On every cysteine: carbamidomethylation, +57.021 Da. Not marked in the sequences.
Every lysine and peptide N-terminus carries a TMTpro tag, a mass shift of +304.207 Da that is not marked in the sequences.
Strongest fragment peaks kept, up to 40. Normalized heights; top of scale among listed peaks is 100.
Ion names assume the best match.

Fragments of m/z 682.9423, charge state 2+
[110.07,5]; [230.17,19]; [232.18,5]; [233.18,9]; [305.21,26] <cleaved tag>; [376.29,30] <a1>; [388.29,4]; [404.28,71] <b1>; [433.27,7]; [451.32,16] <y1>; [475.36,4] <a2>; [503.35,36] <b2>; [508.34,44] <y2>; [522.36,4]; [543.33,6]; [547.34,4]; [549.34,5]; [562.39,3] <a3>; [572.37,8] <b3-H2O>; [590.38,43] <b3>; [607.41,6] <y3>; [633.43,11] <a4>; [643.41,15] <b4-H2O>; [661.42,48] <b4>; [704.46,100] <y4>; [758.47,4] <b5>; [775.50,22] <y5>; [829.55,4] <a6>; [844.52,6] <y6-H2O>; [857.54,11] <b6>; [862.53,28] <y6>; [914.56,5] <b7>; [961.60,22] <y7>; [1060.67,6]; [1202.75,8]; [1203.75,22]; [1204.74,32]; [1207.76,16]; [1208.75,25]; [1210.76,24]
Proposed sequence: VVSAPVGK
Estimated probability: 0.99
Also possible: none found
Modified residues: only the fixed ones; Monoisotopic mass: 1363.8684 Da; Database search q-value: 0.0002; Observed mass: 1363.870 Da; Residues the ladder does not order: none

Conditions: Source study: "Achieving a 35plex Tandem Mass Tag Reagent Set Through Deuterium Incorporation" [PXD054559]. Sample organism: Homo sapiens. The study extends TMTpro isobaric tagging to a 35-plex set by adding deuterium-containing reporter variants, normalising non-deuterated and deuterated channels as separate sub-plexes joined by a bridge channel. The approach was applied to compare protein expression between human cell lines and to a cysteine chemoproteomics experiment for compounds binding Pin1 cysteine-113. Sample details: material: cells. Digest: trypsin. MS2 fragmentation method: HCD.